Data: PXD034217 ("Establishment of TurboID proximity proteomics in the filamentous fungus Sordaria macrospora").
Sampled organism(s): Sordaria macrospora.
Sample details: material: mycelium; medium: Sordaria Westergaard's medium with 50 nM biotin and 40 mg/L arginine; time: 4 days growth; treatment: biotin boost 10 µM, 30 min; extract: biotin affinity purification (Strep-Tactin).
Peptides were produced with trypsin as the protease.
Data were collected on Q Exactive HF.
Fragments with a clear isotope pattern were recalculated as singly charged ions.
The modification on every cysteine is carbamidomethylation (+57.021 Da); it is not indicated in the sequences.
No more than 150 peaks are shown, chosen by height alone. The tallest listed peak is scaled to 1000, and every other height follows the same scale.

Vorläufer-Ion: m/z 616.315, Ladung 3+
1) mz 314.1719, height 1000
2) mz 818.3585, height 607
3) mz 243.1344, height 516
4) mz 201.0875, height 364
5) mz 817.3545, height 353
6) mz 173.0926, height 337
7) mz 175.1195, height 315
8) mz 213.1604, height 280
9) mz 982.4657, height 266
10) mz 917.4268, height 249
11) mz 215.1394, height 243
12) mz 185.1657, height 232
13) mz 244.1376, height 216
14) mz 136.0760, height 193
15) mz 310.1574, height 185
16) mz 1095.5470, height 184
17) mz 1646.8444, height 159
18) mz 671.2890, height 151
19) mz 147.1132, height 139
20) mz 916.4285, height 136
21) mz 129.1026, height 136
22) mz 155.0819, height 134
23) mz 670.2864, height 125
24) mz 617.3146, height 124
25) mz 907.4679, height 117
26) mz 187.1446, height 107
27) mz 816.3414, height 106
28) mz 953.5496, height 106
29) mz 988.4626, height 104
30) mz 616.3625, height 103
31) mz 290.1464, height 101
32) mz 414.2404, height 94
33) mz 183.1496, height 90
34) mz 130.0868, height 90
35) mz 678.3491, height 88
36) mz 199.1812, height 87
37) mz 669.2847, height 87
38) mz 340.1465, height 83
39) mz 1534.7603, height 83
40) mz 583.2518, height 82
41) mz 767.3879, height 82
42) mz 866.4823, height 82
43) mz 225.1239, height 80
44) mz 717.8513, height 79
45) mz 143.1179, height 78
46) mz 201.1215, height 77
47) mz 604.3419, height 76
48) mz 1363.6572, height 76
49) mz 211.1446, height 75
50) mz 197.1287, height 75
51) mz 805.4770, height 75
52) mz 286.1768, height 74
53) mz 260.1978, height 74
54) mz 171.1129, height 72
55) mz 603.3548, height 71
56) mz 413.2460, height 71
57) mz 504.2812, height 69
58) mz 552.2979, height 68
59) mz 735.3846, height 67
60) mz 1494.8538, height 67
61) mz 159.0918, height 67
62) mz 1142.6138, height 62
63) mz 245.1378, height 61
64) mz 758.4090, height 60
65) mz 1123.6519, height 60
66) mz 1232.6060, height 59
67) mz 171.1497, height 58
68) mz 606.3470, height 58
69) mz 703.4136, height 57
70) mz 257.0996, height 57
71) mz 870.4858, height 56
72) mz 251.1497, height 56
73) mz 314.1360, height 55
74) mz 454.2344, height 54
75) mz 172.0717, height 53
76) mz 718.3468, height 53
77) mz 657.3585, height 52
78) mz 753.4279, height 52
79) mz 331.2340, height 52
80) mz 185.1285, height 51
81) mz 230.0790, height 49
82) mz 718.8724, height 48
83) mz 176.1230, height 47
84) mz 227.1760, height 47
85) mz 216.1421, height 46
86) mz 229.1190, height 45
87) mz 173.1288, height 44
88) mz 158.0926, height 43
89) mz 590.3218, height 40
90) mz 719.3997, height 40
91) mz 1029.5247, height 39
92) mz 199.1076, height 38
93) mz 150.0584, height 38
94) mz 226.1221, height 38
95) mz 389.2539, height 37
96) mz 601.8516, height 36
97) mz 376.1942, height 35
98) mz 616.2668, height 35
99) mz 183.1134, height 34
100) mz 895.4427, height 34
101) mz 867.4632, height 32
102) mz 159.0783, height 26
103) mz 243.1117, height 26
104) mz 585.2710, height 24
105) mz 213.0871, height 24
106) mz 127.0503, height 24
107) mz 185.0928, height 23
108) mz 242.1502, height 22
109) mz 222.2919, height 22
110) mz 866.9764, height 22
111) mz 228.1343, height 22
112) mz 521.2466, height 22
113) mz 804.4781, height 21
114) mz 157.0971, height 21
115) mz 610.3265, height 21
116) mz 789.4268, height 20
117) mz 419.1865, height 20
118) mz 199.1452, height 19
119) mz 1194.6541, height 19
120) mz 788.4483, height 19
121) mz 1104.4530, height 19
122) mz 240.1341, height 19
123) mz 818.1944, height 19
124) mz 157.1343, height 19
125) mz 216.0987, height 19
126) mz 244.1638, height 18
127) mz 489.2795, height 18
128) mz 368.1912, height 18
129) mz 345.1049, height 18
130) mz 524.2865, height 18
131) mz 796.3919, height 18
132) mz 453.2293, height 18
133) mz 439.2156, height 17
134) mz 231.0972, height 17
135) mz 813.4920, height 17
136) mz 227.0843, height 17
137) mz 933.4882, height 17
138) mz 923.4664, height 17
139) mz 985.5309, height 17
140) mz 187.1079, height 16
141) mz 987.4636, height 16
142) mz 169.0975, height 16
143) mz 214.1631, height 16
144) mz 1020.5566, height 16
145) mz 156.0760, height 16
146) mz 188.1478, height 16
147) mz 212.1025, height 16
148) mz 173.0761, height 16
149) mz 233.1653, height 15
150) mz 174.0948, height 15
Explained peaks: 129.1026 (y1-H2O); 130.0868 (y1-NH3); 147.1132 (y1); 173.0926 (a2); 174.0948 (a2+i); 201.0875 (b2); 260.1978 (y2); 286.1768 (a3); 314.1719 (b3); 331.2340 (y3); 340.1465 (int. AMH); 413.2460 (b4); 439.2156 (y7-H2O^2); 453.2293 (int. AMHL); 717.8513 (y12^2); 718.3468 (y12^2+i); 767.3879 (y13^2); 895.4427 (y7); 982.4657 (y8); 1095.5470 (y9); 1232.6060 (y10); 1363.6572 (y11); 1646.8444 (y14)
Call: AELVAMHLSCEFQALK, firm
Mods: only the fixed ones
Elemental formula: C81H131N21O24S2
Calculated monoisotopic mass: 1845.9117 Da
Share of listed intensity explained: 28%
Cleavages seen: 11 of 15
Source protein: Dipeptidyl peptidase 3 (SMACR_04358, A0A8S9A2N1)
Taxon: Sordaria macrospora
Neutral mass: 1845.923 Da
Stretches of unproven order: A1-E2, C10-Q13